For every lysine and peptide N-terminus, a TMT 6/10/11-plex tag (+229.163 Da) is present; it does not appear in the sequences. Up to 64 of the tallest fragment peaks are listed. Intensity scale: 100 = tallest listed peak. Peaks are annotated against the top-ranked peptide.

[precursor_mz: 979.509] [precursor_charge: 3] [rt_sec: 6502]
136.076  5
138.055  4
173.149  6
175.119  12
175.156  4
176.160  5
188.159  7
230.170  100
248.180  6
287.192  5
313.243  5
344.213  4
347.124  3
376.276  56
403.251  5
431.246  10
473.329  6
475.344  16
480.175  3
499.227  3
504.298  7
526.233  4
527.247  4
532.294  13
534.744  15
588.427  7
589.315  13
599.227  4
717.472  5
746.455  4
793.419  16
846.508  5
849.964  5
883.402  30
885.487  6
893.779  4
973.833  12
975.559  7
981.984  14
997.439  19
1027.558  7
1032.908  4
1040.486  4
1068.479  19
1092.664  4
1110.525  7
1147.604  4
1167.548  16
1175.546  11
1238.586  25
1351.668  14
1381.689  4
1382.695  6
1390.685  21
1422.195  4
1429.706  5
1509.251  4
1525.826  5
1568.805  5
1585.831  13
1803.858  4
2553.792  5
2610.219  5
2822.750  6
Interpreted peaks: y1+ +K 376.276, y10+ 1585.831, y10++ 793.419, y11++ +L 849.964, y12++ +A 885.487, y15++ +GNL 1027.558, b5+ 883.402, b8+ +GNL 1167.548, b9+ +A 1238.586, b10+ +L 1351.668, y10-NH3+ 1568.805, p-NH3+++ 973.833, cleaved tag 230.170
Top candidate: LPT[+79.9663]FDGNLALEGAVT[+79.9663]EADKK
P(correct): 90%
Modified residues: phosphorylation on T3 and phosphorylation on T15 | Theoretical neutral mass: 2935.4954 Da | Explained intensity: 46% | Backbone bonds with an ion: 5 of 19 | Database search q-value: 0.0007 | Observed mass: 2935.505 Da

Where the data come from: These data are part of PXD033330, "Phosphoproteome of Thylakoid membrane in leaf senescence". Sample source (organism): Arabidopsis thaliana. Thylakoid membrane proteins digested, TMT 6-plex labelled, mid-pH RPLC fractionated (24 concatenated fractions, 12 combined for Fe3+-NTA IMAC phosphopeptide enrichment); nanoLC (100 cm C18, 240 min gradient) Q Exactive HCD data-dependent acquisition. Experimental condition: material: leaf thylakoid membrane; extract: phosphopeptides (Fe3+-NTA IMAC enrichment); fraction: 03. The proteins were cleaved with trypsin. Recorded on Q Exactive.